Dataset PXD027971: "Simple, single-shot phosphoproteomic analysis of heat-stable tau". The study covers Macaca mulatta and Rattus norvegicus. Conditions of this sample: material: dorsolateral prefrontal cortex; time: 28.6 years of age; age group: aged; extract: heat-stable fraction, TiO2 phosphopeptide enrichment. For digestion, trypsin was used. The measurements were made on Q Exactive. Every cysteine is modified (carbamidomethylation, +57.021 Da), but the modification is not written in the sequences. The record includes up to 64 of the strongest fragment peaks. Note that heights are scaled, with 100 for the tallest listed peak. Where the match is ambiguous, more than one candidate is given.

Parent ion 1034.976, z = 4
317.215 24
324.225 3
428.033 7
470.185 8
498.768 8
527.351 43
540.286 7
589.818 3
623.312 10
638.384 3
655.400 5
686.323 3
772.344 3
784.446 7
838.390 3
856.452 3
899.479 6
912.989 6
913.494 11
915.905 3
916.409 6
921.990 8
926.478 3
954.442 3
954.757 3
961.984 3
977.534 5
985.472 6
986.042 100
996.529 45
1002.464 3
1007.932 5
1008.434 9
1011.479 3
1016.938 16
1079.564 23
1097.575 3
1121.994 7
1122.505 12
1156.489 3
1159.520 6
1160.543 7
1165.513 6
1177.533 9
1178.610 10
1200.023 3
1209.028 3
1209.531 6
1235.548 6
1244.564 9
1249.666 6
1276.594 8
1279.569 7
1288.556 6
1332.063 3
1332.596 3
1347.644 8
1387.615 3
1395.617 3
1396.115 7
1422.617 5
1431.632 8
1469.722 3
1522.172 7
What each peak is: 317.215 is y3; 527.351 is y5; 655.400 is y6; 784.446 is y7; 899.479 is y8; 996.529 is y9; 498.768 is y9++; 1177.533 is y10; 1276.594 is y11; 1347.644 is y12; 623.312 is b5; 838.390 is b7; 985.472 is b8; 686.323 is b11++; 772.344 is b13++; 915.905 is b16++; 1016.938 is b18++; 1121.994 is b20++; 1165.513 is b21++; 1209.028 is b22++; 1244.564 is b23++; 1395.617 is b26++; 954.442 is b27+++; 638.384 is y6-NH3; 1079.564 is y10-H3PO4; 1159.520 is y10-H2O; 1160.543 is y10-NH3; 540.286 is y10-H3PO4++; 1178.610 is y11-H3PO4; 589.818 is y11-H3PO4++; 1249.666 is y12-H3PO4; 1209.531 is y23-H2O++; 1288.556 is y25-H2O++; 1007.932 is b18-H2O++; 1008.434 is b18-NH3++; 1156.489 is b21-H2O++; 1200.023 is b22-H2O++; 1235.548 is b23-H2O++; 1279.569 is b24-NH3++; 1422.617 is b27-NH3++; 1522.172 is b29-H3PO4++; 324.225 is int PIL; 470.185 is int PDEQ; 916.409 is b16++ isotope; 1122.505 is b20++ isotope; 1396.115 is b26++ isotope
Proposed peptide: KHEEVSQFKEEGDASEDSPLSSASSQAVT(ph)PDEQPILGK
Reliability: almost certain
Modified residues: phosphorylation on T29
Elemental formula: C171H271N46O71P
Calculated monoisotopic mass: 4135.8747 Da
Matched intensity: 69%
Cleavages seen: 20 of 37
Precursor neutral mass: 4135.875 Da
Residues the ladder does not order: K1-V5, S6-Q7, K9-E11, G12-D13, A14-E16, D17-S18, P19-L20, S24-Q26, P34-I35, L36-K38